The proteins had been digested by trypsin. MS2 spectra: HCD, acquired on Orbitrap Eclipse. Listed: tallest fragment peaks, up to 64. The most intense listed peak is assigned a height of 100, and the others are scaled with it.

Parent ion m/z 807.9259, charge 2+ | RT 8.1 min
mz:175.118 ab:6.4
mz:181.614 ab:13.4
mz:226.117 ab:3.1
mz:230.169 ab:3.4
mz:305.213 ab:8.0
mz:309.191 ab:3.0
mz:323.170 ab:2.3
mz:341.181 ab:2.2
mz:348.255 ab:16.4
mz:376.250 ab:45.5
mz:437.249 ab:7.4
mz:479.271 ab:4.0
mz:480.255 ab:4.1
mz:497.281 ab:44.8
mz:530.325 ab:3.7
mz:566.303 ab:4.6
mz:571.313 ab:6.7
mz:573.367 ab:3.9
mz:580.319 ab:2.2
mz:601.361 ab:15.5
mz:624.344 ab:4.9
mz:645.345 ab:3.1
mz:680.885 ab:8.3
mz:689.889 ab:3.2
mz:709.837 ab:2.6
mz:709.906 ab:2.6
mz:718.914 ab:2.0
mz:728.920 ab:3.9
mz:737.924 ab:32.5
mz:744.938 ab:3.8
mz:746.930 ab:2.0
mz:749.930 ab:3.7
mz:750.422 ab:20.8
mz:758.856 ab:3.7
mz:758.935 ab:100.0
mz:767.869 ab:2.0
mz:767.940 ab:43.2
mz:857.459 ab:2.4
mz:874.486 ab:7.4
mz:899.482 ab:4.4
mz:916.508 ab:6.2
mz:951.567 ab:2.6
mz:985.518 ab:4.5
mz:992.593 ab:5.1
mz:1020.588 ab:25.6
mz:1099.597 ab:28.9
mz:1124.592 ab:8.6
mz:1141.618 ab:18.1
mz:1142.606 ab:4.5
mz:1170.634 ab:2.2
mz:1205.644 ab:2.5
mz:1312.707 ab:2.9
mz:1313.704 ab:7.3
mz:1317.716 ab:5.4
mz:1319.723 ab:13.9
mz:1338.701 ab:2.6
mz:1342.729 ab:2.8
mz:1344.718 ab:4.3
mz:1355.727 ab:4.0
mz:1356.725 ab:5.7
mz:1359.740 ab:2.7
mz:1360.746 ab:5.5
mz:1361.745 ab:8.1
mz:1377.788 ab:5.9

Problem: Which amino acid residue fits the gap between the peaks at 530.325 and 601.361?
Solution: Subtraction gives 71.036, which matches the residue mass of alanine (A) (71.037).

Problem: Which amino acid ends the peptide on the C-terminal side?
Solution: That is arginine (R).

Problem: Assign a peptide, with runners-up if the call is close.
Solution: [TMTpro]-APGAPPRS[Phospho]PPQR
Probability correct: 99%

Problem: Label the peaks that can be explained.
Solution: 175.118 = y1, 226.117 = int PQ, 305.213 = intact tag, 323.170 = int PPQ, 348.255 = a1, 376.250 = b1, 479.271 = y4-H2O, 480.255 = y4-NH3, 497.281 = y4, 530.325 = b3, 566.303 = y5-H3PO4, 571.313 = y11-H3PO4 2+, 573.367 = a4, 601.361 = b4, 758.935 = parent-H3PO4 2+, 916.508 = y8-H3PO4, 951.567 = b7, 1020.588 = b8-H3PO4, 1141.618 = y11-H3PO4

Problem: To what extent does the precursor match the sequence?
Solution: Computed m/z 807.9255, giving +0.5 ppm error.

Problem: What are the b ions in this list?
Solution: b1, b3, b4 and b7.

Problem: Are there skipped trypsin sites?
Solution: missed=1; after R7.